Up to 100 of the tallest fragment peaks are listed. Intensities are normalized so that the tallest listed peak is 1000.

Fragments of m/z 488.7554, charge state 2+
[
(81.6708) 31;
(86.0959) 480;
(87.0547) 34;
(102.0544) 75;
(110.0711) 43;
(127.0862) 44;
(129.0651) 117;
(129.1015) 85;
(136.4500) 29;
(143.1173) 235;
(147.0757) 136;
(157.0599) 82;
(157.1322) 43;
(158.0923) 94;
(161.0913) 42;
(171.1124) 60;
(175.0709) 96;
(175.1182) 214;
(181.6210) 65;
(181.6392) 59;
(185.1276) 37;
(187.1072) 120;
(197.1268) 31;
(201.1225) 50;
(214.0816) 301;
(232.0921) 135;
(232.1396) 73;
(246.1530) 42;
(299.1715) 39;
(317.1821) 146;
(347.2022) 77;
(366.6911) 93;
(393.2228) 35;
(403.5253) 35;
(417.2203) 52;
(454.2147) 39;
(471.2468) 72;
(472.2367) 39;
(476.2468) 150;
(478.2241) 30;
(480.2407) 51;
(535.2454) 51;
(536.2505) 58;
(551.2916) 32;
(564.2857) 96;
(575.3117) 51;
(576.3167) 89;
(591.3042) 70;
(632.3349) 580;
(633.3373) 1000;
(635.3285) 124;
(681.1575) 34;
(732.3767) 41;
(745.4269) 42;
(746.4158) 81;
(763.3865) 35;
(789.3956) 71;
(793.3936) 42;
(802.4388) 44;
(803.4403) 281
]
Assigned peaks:
175.1182,y1+
246.1530,y2+
347.2022,y3+
476.2468,y4+
575.3117,y5+
632.3349,y6+
802.4388,y8+
175.0709,b2+
232.0921,b3+
158.0923,y1-NH3+
157.0599,b2-H2O+
214.0816,b3-H2O+
147.0757,a2+
480.2407,precursor-NH3++
86.0959,immonium L/I
102.0544,immonium E
Proposed peptide: SSGIGVETAR (99%)
Monoisotopic mass: 975.4985 Da
Bonds covered: 8 of 9
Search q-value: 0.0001
Observed mass: 975.496 Da
Peptide ends: one end was not made by the enzyme
Stretches of unproven order: none

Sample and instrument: The sample was sourced from Arabidopsis thaliana. Recorded for this sample: genotype: DCS1 overexpression (YFP tag); treatment: immunoprecipitation bait DCS1 (YFP tag). The digesting enzyme was trypsin. Fragment spectra were generated by HCD and measured on Orbitrap Fusion.